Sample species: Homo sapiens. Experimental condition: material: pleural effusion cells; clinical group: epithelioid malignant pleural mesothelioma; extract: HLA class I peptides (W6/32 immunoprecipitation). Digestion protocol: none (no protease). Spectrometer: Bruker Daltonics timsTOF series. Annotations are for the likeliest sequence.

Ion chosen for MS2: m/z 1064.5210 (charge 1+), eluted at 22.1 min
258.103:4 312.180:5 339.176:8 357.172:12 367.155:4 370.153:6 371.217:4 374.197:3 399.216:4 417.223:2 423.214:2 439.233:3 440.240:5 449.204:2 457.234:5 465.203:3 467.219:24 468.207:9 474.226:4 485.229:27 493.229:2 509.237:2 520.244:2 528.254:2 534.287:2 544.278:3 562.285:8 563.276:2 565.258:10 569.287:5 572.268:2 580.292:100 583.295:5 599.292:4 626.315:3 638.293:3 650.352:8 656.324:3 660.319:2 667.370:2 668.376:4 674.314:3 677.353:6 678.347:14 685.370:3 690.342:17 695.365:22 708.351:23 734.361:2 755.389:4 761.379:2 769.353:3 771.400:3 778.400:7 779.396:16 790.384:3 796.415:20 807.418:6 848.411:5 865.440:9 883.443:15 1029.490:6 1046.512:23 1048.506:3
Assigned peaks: b2 (258.103) | b3 (357.172) | y3 (370.153) | int. PITS (399.216) | int. QPIT (440.240) | a4 (457.234) | b4-H2O (467.219) | b4-NH3 (468.207) | b4 (485.229) | y5-H2O (562.285) | b5-NH3 (565.258) | y5 (580.292) | a6 (667.370) | b6-H2O (677.353) | b6-NH3 (678.347) | y6-H2O (690.342) | b6 (695.365) | y6 (708.351) | b7-H2O (778.400) | b7-NH3 (779.396) | y7-NH3 (790.384) | b7 (796.415) | y7 (807.418) | b8-H2O (865.440) | b8 (883.443) | precursor-H2O (1046.512)
Candidate: QEVQPITSY
Probability correct: 99%
Modified residues: none; Formula: C47H73N11O17; Precursor mass error: -4.6 ppm; Share of listed intensity explained: 76%; Protein match: SH3KBP1-binding protein 1 (SHKBP1, Q8TBC3); Organism: Homo sapiens; Residues whose order the peaks leave open: Q1-E2, P5-I6